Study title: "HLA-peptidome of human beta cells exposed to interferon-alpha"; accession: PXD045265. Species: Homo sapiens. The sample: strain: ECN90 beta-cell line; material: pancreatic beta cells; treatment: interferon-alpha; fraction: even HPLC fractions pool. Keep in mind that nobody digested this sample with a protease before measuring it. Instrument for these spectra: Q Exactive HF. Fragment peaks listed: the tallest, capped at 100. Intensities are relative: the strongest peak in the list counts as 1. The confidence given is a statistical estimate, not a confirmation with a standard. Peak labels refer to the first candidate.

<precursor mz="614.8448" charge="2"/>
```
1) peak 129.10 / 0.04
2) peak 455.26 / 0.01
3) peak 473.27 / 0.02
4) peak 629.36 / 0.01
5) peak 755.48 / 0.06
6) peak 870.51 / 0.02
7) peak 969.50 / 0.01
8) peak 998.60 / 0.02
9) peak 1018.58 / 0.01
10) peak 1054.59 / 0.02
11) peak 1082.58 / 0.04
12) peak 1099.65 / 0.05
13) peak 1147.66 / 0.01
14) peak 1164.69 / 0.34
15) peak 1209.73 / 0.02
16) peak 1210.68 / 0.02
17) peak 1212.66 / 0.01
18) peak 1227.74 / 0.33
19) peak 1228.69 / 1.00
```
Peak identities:
mz,ion
629.36,y7
969.50,b10
1082.58,b11 +L
129.10,y1-H2O
1054.59,y11-H2O
1018.58,b11-CH4SO
1228.69,p
First choice: RM(ox)KPAPGTGGLK 90%
Elemental formula: C52H93N17O15S
Explained intensity: 55%
Cleavages seen: 3 of 11
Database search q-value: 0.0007
Protein's organism: Homo sapiens
Neutral mass: 1227.675 Da
Residues the ladder does not order: R1-A5, P6-G10
Probable co-eluting peptide: KTKDPIIREK/2 at m/z 614.37, with b4 473.27, y6 755.48, y7 870.51, y8 998.60, y9 1099.65